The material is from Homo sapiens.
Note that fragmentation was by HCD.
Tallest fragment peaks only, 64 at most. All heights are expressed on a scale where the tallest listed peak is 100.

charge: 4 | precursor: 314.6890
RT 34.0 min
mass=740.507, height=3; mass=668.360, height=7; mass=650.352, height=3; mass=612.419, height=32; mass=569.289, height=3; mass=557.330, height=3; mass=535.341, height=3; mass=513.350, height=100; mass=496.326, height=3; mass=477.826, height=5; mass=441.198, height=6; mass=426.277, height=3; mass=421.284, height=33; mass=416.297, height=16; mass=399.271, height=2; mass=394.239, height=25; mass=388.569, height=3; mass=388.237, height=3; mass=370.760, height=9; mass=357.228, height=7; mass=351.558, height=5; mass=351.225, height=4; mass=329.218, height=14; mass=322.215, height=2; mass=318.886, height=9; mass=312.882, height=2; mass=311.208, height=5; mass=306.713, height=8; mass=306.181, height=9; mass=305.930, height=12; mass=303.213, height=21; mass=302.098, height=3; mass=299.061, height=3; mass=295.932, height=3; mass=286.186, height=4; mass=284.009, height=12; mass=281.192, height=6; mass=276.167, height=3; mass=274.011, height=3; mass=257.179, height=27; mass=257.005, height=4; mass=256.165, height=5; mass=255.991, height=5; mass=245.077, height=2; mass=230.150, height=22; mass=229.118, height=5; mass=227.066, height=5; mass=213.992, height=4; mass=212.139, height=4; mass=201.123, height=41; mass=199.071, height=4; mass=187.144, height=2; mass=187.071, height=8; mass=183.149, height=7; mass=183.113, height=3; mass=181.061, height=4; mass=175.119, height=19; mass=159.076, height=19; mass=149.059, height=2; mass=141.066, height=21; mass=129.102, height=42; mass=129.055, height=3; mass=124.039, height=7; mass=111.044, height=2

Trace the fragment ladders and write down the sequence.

For precursor m/z 314.6890 and charge 4+: neutral mass 1254.727 Da.

From a start of water plus a proton (19.018), the y ions read from the C-terminal end:
y1 175.119: +156.101 = R
y2 303.213: +128.094 = K
y3 416.297: +113.084 = L/I
y4 513.350: +97.053 = P
y5 612.419: +99.069 = V
y6 740.507: +128.088 = K
Taking the last y ion from MH+ leaves 515.23 = an open gap

We read the b series from the N-terminus, starting from a proton (1.007):
b ion 187.071: +186.064 = perhaps W, or A + D, or E + G (order unknown)
b ion 302.098: +115.027 = D

Between the cleavages of b 302.098 and y 740.507, by the precursor mass: 214.14 = perhaps L/I + T (order unknown)

These singly charged ions give only part of the sequence: {186.064}D{214.14}KVPLKR. Leu and Ile weigh the same, so both are written L.

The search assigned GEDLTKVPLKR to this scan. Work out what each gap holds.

186.064: GE, 186.064 by calculation
214.14: LT, 214.132 by calculation
Calculated mass 1254.730 Da; observed 1254.727 Da.

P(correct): 99%
Assigned peaks:
| m/z | ion |
|---|---|
| 159.076 | a2 |
| 175.119 | y1 |
| 187.071 | b2 |
| 201.123 | int. DL-CO |
| 212.139 | int. TK-H2O |
| 227.066 | int. ED-H2O |
| 229.118 | int. DL |
| 230.150 | int. TK |
| 245.077 | int. ED |
| 257.179 | y4++ |
| 281.192 | y7+++ |
| 286.186 | y2-NH3 |
| 302.098 | b3 |
| 303.213 | y2 |
| 306.713 | y5++ |
| 311.208 | int. TKV-H2O |
| 318.886 | y8+++ |
| 329.218 | int. TKV |
| 357.228 | y9+++ |
| 370.760 | y6++ |
| 399.271 | y3-NH3 |
| 416.297 | y3 |
| 421.284 | y7++ |
| 477.826 | y8++ |
| 496.326 | y4-NH3 |
| 513.350 | y4 |
| 535.341 | y9++ |
| 612.419 | y5 |
| 740.507 | y6 |